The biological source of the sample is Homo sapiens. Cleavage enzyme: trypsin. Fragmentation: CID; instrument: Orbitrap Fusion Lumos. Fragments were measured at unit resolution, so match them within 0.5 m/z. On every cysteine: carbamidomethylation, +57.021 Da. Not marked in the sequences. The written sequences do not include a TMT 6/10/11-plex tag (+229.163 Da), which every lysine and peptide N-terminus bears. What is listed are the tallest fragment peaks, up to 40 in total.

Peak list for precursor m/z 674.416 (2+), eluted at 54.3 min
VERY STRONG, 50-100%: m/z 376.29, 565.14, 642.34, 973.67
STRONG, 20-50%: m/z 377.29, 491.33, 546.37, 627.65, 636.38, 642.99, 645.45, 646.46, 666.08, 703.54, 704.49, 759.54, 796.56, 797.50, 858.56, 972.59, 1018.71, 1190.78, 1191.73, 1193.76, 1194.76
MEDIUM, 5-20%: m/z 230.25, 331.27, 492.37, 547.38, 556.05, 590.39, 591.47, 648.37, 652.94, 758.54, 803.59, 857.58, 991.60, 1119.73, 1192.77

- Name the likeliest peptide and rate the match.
  1. TSQVLVDK [0.99]

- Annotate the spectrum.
  b1 at 331.27 | y1 at 376.29 | y2 at 491.33 | b3 at 546.37 | y3 at 590.39 | b4 at 645.45 | y4 at 703.54 | b5 at 758.54 | b6 at 857.58 | b7 at 972.59